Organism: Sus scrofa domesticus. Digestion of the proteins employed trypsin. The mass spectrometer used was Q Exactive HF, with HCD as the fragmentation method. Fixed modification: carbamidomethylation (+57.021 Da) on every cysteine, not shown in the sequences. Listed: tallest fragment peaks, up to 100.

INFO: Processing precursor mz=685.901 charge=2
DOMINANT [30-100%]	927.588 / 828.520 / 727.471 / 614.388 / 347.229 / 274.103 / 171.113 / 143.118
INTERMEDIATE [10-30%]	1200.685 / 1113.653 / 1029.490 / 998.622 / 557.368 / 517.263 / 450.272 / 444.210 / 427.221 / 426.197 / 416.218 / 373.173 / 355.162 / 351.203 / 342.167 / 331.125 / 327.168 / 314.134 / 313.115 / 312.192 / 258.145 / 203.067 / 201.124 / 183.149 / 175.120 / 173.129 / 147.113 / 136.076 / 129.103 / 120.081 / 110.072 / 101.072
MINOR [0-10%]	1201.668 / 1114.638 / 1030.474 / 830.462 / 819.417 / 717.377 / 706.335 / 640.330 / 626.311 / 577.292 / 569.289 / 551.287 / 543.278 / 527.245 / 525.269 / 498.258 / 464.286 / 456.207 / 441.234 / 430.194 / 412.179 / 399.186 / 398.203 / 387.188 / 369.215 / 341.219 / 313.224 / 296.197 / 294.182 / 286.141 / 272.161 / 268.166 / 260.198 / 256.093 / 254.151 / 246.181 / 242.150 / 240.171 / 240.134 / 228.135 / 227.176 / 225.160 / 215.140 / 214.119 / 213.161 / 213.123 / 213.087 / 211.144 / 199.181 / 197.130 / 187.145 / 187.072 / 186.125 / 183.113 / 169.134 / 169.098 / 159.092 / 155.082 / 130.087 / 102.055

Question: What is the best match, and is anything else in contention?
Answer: GLSDAVTIGPITVK (confidence 99%)

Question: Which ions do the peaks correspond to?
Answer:
  129.103 y1-H2O
  130.087 y1-NH3
  143.118 a2
  147.113 y1
  155.082 GP internal
  171.113 b2
  173.129 LS-CO internal
  183.113 LS-H2O internal
  183.149 PI-CO internal
  187.072 DA internal
  187.145 TI-CO internal
  197.130 TI-H2O internal
  201.124 LS internal
  203.067 SD internal
  211.144 PI internal
  215.140 TI internal
  240.134 b3-H2O
  246.181 y2
  254.151 AVT-H2O internal
  256.093 SDA-H2O internal
  258.145 b3
  268.166 IGP internal
  272.161 AVT internal
  274.103 SDA internal
  286.141 DAV internal
  294.182 PIT-H2O internal
  312.192 PIT internal
  347.229 y3
  355.162 b4-H2O
  369.215 TIGP internal
  373.173 b4
  387.188 LSDA internal
  416.218 a5
  426.197 b5-H2O
  444.210 b5
  525.269 b6-H2O
  543.278 b6
  557.368 y5
  614.388 y6
  626.311 b7-H2O
  727.471 y7
  828.520 y8
  927.588 y9
  998.622 y10
  1113.653 y11
  1200.685 y12

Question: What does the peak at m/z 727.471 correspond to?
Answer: The annotation at m/z 727.471 is y7, which stands for the last 7 residues (IGPITVK), charge 1+.

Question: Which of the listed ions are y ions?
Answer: y1, y2, y3, y5, y6, y7, y8, y9, y10, y11 and y12.

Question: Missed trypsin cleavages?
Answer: No site was missed.